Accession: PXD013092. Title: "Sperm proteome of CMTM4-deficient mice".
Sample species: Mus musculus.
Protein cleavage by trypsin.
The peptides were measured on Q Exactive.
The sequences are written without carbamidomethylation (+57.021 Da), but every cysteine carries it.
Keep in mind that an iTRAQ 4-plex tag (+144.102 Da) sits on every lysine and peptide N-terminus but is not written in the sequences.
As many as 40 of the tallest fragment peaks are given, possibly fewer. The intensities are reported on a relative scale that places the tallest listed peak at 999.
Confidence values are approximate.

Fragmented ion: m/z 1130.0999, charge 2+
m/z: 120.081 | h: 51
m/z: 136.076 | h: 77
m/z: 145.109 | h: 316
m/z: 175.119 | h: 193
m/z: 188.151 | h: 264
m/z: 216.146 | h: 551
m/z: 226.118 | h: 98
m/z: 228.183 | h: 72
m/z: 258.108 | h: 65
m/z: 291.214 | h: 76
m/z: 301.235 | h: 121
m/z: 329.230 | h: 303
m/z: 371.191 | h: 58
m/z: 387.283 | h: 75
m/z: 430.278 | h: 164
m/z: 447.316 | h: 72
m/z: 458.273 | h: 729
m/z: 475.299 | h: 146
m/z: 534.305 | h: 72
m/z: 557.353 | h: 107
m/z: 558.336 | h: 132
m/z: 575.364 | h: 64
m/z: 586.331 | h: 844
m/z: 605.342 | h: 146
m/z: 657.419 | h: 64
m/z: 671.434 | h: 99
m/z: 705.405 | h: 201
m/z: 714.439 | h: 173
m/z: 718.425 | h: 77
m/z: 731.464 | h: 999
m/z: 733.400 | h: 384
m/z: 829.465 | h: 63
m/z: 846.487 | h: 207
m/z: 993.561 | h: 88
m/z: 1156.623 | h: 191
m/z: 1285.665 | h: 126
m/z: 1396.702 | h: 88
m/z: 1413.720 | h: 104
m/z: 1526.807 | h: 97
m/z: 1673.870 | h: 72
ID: ALEQFLQEYFDGNLKR
Chance of being right: 99%
Close rivals: none found
PTMs: only the fixed ones | Formula: C98[13C]6H159N25[15N]2O29 | Monoisotopic mass: 2258.1939 Da | Precursor error: -3.8 ppm | Share of listed intensity explained: 88% | Backbone bonds with an ion: 13 of 15 | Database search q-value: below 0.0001 | Organism: Mus musculus | Measured neutral mass: 2258.185 Da
Identified fragments:
120.081 Imm-F
136.076 Imm-Y
145.109 tag ion
175.119 y1
188.151 a1
216.146 b1
258.108 EQ internal
301.235 a2
329.230 b2
371.191 LEQ internal
430.278 a3
447.316 y2
458.273 b3
557.353 GNLK internal
558.336 a4
586.331 b4
657.419 y4-17
705.405 a5
714.439 y5-17
731.464 y5
733.400 b5
829.465 b6-17
846.487 b6
993.561 y7
1156.623 y8
1285.665 y9
1396.702 b10-17
1413.720 b10
1526.807 y11
1673.870 y12